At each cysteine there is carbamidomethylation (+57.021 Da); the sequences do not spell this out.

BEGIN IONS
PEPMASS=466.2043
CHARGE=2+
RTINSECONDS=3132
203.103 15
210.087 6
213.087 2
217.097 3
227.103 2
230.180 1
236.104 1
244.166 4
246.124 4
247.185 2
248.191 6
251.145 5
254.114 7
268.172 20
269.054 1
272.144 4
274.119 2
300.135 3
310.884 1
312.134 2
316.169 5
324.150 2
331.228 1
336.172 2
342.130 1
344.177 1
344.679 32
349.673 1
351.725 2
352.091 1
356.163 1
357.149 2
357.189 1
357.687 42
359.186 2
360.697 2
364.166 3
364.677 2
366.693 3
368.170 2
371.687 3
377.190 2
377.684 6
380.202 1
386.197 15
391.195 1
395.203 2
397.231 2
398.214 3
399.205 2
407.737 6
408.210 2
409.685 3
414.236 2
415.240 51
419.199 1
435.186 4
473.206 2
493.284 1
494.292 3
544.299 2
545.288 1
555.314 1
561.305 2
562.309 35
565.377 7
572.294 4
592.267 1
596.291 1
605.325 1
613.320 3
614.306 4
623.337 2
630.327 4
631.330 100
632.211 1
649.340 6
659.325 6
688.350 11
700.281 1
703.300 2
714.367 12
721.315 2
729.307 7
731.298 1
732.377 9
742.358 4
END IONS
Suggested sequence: TTS[Phospho]FFSR[Label:13C(6)] 0.99
PTMs: phosphorylation on S3 and a heavy SILAC label on R7
Intensity explained: 47%
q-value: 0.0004
Protein: FERM domain-containing protein 8 (FRMD8, Q9BZ67)
Protein's organism: Homo sapiens
Observed mass: 930.394 Da
Order not fixed by the main ion series: S6-R7
Peak annotations: 631.33: y5-H3PO4, 415.24: y3, 562.31: y4, 268.17: y2, 203.10: b2, 732.38: y6-H3PO4, 729.31: y5, 251.15: y2-NH3, 316.17: y5-H3PO4++, 398.21: y3-NH3, 366.69: y6-H3PO4++, 544.30: y4-H2O, 397.23: y3-H2O, 269.05: internal TS[Phospho], 352.09: b3-H2O

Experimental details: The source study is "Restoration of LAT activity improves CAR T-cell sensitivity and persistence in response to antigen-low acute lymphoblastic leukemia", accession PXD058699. The sample under study is from Homo sapiens. The proteins were cleaved with trypsin. Setup: Q Exactive HF-X, HCD.